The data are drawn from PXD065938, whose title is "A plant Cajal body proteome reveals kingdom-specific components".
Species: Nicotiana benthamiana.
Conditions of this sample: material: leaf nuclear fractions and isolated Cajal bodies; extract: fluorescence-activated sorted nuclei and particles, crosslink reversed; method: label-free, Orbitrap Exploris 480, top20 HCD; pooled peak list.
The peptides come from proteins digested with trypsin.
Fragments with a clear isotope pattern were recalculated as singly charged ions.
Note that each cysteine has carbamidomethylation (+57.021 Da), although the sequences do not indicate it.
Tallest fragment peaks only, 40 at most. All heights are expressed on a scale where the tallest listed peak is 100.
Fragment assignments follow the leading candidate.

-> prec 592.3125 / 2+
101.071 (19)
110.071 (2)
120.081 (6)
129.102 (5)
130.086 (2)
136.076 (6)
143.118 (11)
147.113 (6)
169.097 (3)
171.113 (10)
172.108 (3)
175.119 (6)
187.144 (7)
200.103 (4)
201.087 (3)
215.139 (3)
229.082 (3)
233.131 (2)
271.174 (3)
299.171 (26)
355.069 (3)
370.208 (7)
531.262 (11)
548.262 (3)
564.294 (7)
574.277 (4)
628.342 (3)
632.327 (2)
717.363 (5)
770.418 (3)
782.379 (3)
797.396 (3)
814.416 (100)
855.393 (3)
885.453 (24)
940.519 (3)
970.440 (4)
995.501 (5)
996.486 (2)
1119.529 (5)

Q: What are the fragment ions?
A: y8 at 814.42, b3 at 299.17, y9 at 885.45, imm Q at 101.07, a2 at 143.12, y5 at 531.26, b2 at 171.11, b4 at 370.21, y1 at 175.12, y10-H2O at 995.50, y7 at 717.36, int(QA) at 200.10, a3 at 271.17, int(QA-CO) at 172.11, y8-NH3 at 797.40, int(AP) at 169.10, y10-NH3 at 996.49

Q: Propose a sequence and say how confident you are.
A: GLQAPSVGNGQR (prob. 99%)